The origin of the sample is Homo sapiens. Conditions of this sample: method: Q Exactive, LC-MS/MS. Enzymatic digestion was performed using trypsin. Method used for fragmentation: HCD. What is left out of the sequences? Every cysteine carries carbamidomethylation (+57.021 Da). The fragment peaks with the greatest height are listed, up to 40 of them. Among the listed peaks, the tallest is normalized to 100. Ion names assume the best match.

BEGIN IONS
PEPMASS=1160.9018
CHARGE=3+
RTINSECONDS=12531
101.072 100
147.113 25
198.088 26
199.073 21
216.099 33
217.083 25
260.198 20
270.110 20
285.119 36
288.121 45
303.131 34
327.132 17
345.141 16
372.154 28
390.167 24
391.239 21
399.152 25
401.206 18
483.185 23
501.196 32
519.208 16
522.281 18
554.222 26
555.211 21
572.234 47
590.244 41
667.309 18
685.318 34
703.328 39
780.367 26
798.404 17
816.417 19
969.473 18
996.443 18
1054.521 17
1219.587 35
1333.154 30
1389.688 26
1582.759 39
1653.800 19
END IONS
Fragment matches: Q immonium at 101.072; y(1) at 147.113; internal SQ-18 at 198.088; internal SE-18 at 199.073; internal SQ at 216.099; internal SE at 217.083; y(2) at 260.198; internal SEA-18 at 270.110; b(3)-18 at 285.119; internal SEA at 288.121; b(3) at 303.131; internal QSE-18 at 327.132; internal QSE at 345.141; b(4)-18 at 372.154; b(4) at 390.167; y(3) at 391.239; internal SEAL at 401.206; b(5)-18 at 501.196; b(5) at 519.208; y(4) at 522.281; b(6)-18 at 572.234; b(6) at 590.244; b(7)-18 at 685.318; b(7) at 703.328; y(6) at 780.367; b(8)-18 at 798.404; b(8) at 816.417; y(16)^2 at 969.473; y(8) at 996.443; y(18)^2 at 1054.521; y(21)^2 at 1219.587; y(23)^2 at 1333.154; y(24)^2 at 1389.688; y(13) at 1582.759; y(14) at 1653.800
Interpretation: SSQSEALLNITNN[+0.9840]GIHFAPLQTFTDEEMMIK
Confidence: very likely, 85%
Runners-up: SSQSEALLNITN[+0.9840]NGIHFAPLQTFTDEEMMIK (long shot, 10%)
Mods: deamidation on N13 | Chemical formula: C151H238N38O52S2 | Calculated monoisotopic mass: 3479.6589 Da | Error: +7.1 ppm | Matched intensity: 90% | Bond coverage: 17 of 30 | Residues whose order the peaks leave open: S1-Q3, N9-I10, T11-N13, G14-I15, H16-F17, P19-F23, T24-D25